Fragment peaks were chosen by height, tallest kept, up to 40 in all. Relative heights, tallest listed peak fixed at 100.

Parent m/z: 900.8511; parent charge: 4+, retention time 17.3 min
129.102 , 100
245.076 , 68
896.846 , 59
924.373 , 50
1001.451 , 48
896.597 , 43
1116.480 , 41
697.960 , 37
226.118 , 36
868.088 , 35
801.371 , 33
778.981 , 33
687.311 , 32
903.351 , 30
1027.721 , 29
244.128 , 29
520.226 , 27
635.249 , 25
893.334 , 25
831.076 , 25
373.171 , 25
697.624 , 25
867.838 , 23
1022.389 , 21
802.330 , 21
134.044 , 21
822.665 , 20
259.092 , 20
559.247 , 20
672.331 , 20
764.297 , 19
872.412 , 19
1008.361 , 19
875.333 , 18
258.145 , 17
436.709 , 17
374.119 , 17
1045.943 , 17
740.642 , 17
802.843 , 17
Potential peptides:
1) RKEEEEAEDKEDDEDKDEDEEDEEDKEED (0.99)
Mods: none
Chemical formula: C139H210N36O76
Calculated monoisotopic mass: 3599.3674 Da
Mass error: +2.2 ppm
Protein: Calreticulin (CALR, P27797)
Protein positions: 376-404
Taxon: Homo sapiens
Measured neutral mass: 3599.375 Da
Annotation:
134.044 → y1
520.226 → y4
635.249 → y5
764.297 → y6
893.334 → y7
1008.361 → y8
672.331 → b5
801.371 → b6
872.412 → b7
436.709 → b7++
1001.451 → b8
1116.480 → b9
687.311 → b11++
802.330 → b13++
924.373 → b15++
697.624 → b17+++
740.642 → b18+++
778.981 → b19+++
903.351 → b22+++
1027.721 → b25+++
245.076 → y2-H2O
374.119 → y3-H2O
875.333 → y7-H2O
896.597 → prec-NH3++++
244.128 → int(DK)
258.145 → int(KE)
259.092 → int(EE)
373.171 → int(EDK)
697.960 → b17+++ M+1
896.846 → prec-NH3++++ M+1

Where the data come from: The sample derives from Homo sapiens. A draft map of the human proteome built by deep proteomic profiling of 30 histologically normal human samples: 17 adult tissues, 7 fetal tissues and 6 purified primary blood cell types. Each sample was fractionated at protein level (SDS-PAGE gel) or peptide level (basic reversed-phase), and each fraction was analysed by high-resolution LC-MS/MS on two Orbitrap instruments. Sample details: clinical group: histologically normal; time: fetal; material: heart; extract: basic reversed-phase peptide fractionation; method: basic reversed-phase fractionation, LTQ Orbitrap Elite; fraction: 19. For these spectra the fragmentation method was HCD.